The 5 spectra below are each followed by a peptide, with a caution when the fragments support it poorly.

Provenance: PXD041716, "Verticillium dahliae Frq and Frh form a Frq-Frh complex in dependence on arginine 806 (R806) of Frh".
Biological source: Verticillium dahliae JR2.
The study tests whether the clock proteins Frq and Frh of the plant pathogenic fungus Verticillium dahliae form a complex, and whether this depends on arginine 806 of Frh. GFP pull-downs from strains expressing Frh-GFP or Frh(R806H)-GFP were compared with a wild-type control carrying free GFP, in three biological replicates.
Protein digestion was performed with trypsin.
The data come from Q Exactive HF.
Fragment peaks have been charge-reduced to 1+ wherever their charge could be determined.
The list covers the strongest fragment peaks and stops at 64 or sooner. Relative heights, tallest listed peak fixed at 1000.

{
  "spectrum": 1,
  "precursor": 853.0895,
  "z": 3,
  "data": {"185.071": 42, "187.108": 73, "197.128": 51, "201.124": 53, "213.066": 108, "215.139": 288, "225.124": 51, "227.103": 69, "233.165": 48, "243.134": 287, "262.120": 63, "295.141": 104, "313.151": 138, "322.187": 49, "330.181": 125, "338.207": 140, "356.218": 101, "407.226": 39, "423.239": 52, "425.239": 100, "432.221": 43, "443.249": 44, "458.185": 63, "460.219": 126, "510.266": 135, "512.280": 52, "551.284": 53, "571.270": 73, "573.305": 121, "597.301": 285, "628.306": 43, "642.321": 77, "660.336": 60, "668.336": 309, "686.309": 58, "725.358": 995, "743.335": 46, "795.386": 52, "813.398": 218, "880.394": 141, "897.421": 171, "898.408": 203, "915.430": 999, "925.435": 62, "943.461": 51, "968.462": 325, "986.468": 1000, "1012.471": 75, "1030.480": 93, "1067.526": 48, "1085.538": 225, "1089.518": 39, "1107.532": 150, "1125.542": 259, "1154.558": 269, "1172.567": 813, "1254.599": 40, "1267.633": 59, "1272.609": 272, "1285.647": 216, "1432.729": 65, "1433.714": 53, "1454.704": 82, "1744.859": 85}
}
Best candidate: EILSSGPEPSQFISVAW(kyn)GASSTFR
Confidence: good, 90%
Explained intensity: 86% | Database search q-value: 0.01 | From protein: Catalase-peroxidase (katG, A0A2J8CR15) | Neutral mass: 2556.247 Da
Marked peaks: 187.108 internal SV; 201.124 internal LS; 215.139 a2; 225.124 b2-H2O; 227.103 internal PE; 243.134 b2; 262.120 internal AW(kyn); 295.141 internal PSQ-H2O; 313.151 internal PSQ; 322.187 y2; 338.207 b3-H2O; 356.218 b3; 423.239 y3; 425.239 b4-H2O; 443.249 b4; 460.219 internal PSQF; 510.266 y4; 573.305 internal PSQFI; 597.301 y5; 660.336 internal PSQFIS; 668.336 y6; 725.358 y7; 795.386 b8-H2O; 813.398 b8; 897.421 y8-H2O; 898.408 y8-NH3; 915.430 y8; 968.462 y9-H2O; 986.468 y9; 1067.526 y10-H2O; 1085.538 y10; 1107.532 b11-H2O; 1125.542 b11; 1154.558 y11-H2O; 1172.567 y11; 1254.599 b12-H2O; 1267.633 y12-H2O; 1272.609 b12; 1285.647 y12; 1432.729 y13; 1454.704 b14-H2O; 1744.859 y16

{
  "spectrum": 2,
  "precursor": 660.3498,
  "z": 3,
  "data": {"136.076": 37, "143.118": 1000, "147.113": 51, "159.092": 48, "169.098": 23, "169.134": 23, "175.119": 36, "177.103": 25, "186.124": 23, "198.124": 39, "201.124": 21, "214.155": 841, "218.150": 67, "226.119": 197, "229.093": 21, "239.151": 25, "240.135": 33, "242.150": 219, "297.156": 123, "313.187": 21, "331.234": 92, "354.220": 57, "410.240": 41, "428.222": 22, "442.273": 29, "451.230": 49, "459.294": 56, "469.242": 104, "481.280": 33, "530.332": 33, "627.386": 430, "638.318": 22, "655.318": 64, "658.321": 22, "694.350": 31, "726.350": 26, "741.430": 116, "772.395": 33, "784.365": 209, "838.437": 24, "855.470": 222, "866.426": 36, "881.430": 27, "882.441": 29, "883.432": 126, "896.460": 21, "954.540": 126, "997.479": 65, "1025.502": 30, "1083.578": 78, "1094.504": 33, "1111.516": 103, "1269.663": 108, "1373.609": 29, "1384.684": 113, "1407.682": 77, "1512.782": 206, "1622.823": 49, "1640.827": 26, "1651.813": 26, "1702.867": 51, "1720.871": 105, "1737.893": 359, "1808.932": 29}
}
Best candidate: (cam)-LAPQKDWEVNNPAQLAK
Confidence: good, 85%
Explained intensity: 83% | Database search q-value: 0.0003 | From protein: Catalase-peroxidase (katG, A0A2J8CR15) | Neutral mass: 1978.028 Da
Marked peaks: 143.118 a1; 147.113 y1; 159.092 immonium W; 169.098 internal AP; 198.124 internal PQ-CO; 201.124 y2-NH3; 214.155 a2; 218.150 y2; 226.119 internal PQ; 229.093 internal NN; 242.150 b2; 297.156 internal APQ; 313.187 internal AQL; 331.234 y3; 410.240 internal PAQL; 442.273 y4-NH3; 459.294 y4; 469.242 internal PQKD; 481.280 internal PAQLA; 530.332 y5; 627.386 y6; 655.318 internal PQKDW; 741.430 y7; 784.365 internal PQKDWE; 838.437 y8-NH3; 855.470 y8; 896.460 b7; 954.540 y9; 1025.502 b8; 1083.578 y10; 1269.663 y11; 1384.684 y12; 1512.782 y13; 1622.823 y14-H2O; 1640.827 y14; 1720.871 y15-NH3; 1737.893 y15; 1808.932 y16

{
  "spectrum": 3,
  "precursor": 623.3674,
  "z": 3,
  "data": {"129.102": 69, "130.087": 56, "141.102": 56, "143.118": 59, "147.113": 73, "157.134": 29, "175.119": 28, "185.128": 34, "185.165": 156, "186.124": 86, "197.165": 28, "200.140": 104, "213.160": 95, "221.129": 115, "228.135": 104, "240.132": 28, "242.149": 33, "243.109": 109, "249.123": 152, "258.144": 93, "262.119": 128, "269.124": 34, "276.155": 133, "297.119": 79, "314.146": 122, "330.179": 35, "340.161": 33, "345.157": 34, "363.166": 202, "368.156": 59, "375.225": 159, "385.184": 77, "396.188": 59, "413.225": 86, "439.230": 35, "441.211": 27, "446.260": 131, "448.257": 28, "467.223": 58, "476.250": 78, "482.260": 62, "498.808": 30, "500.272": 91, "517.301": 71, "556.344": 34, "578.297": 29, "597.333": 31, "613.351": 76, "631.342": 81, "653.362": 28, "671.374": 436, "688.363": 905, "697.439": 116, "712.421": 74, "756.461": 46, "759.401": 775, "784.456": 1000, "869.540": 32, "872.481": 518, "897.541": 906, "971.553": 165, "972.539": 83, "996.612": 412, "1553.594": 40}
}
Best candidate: (cam)-KVSLADLIVLAGNAAVEK
Confidence: fair, 75%
Also possible: K(cam)VSLADLIVLAGNAAVEK - speculative, 15%
From protein: Catalase-peroxidase (katG, A0A2J8CR15) | Neutral mass: 1867.080 Da
Marked peaks (first sequence): 129.102 y1-H2O; 130.087 y1-NH3; 147.113 y1; 157.134 internal LA-CO; 185.128 internal LA; 185.165 internal IV-CO; 186.124 b1; 213.160 internal IV; 242.149 internal LAG; 243.109 internal AGN; 258.144 y2-H2O; 276.155 y2; 314.146 internal AGNA; 375.225 y3; 446.260 y4; 498.808 b9++; 500.272 y5-NH3; 517.301 y5; 556.344 b5; 631.342 y6; 653.362 b6-H2O; 671.374 b6; 688.363 y7; 756.461 a7; 759.401 y8; 784.456 b7; 872.481 y9; 897.541 b8; 971.553 y10; 996.612 b9

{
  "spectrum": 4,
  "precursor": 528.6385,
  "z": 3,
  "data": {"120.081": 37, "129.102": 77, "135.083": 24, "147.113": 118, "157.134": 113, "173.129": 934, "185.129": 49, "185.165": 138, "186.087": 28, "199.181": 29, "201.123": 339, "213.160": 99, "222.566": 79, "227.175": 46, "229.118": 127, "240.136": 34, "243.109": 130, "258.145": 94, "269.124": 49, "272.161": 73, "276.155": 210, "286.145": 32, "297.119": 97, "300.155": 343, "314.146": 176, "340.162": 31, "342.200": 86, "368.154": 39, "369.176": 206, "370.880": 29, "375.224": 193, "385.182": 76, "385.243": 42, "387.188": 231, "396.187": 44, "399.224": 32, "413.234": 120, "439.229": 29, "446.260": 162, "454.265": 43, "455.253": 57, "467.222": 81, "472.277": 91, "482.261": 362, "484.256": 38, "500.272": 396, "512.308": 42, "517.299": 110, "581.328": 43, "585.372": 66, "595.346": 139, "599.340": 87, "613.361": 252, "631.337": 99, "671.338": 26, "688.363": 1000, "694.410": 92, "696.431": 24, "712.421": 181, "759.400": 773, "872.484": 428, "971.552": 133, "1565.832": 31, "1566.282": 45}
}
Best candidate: SLADLIVLAGNAAVEK
Confidence: firm, 99%
Explained intensity: 86% | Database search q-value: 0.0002 | From protein: Catalase-peroxidase (katG, A0A2J8CR15) | Neutral mass: 1582.894 Da
Marked peaks: 129.102 y1-H2O; 147.113 y1; 157.134 internal LA-CO; 173.129 a2; 185.129 internal LA; 185.165 internal IV-CO; 186.087 internal NA; 199.181 internal LI-CO; 201.123 b2; 213.160 internal IV; 227.175 internal LI; 229.118 internal DL; 243.109 internal AGN; 258.145 y2-H2O; 272.161 b3; 276.155 y2; 300.155 internal LAD; 314.146 internal AGNA; 342.200 internal DLI; 369.176 b4-H2O; 375.224 y3; 387.188 b4; 446.260 y4; 472.277 a5; 482.261 b5-H2O; 500.272 b5; 517.299 y5; 595.346 b6-H2O; 613.361 b6; 631.337 y6; 671.338 y7-NH3; 688.363 y7; 694.410 b7-H2O; 712.421 b7; 759.400 y8; 872.484 y9; 971.552 y10

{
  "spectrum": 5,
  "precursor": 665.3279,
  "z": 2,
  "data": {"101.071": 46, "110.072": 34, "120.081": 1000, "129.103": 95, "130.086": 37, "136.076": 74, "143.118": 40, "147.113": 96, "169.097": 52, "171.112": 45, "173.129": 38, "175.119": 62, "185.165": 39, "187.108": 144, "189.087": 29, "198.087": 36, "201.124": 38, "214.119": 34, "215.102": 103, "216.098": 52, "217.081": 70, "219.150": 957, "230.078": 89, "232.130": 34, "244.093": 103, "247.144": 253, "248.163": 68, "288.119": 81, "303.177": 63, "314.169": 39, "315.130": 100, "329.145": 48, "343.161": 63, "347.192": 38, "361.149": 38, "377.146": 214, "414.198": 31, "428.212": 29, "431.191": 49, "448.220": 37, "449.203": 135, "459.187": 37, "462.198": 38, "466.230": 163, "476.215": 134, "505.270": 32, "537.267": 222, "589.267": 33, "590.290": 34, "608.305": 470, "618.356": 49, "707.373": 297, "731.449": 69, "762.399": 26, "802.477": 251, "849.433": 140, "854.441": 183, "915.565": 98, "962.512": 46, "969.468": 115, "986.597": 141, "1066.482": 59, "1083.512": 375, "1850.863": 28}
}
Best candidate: FVNDFVAAW(diox)TK
Confidence: good, 90%
Explained intensity: 69% | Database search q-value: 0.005 | From protein: Catalase-peroxidase (katG, A0A2J8CR15) | Neutral mass: 1328.641 Da
Marked peaks: 120.081 immonium F; 129.103 y1-H2O; 130.086 y1-NH3; 143.118 internal VA-CO; 147.113 y1; 171.112 internal VA; 214.119 internal VN; 219.150 a2; 230.078 internal ND; 247.144 b2; 248.163 y2; 329.145 internal VND; 361.149 internal AAW(diox); 377.146 internal NDF; 448.220 y3-H2O; 449.203 y3-NH3; 459.187 b4-NH3; 462.198 internal AAW(diox)T; 466.230 y3; 476.215 b4; 537.267 y4; 590.290 y5-H2O; 608.305 y5; 707.373 y6; 854.441 y7; 969.468 y8; 1066.482 y9-NH3; 1083.512 y9